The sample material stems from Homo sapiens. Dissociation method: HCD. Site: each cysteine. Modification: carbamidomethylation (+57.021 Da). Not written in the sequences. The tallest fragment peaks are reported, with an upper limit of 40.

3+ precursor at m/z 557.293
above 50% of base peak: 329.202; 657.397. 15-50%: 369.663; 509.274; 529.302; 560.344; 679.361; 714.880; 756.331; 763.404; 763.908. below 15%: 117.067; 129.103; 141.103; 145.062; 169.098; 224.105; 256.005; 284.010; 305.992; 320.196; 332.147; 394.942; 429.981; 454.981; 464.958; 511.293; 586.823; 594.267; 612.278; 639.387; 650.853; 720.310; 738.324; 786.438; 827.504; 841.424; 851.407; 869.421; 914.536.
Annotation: 657.397 [y(6)]; 329.202 [y(6)++]; 509.274 [y(18)+++]; 679.361 [y(16)++]; 756.331 [b(11)]; 763.908 [y(18)++ isotope]; 763.404 [y(18)++]; 714.880 [y(17)++]; 560.344 [y(5)]; 738.324 [b(11)-H2O]; 511.293 [internal PPSTK]; 827.504 [y(8)]; 169.098 [internal PA]; 145.062 [b(2)]; 650.853 [y(15)++]; 141.103 [internal PA-CO]; 586.823 [y(13)++]; 914.536 [y(9)]; 224.105 [b(3)-H2O]; 117.067 [a(2)]; 320.196 [y(6)-H2O++]; 594.267 [b(9)-H2O]; 639.387 [y(6)-H2O]; 129.103 [y(1)-H2O]; 612.278 [b(9)]
Candidate: GSPAGGAGGGSSGLPPSTKK - confident, 99%
PTMs: none; Chemical formula: C69H116N22O26; Theoretical neutral mass: 1668.8431 Da; From protein: Cytoplasmic dynein 1 light intermediate chain 1 (DYNC1LI1, Q9Y6G9); Location: 467-486; Species: Homo sapiens; Stretches of unproven order: G1-S2, G6-A7, G10-S11, G13-L14, P16-K20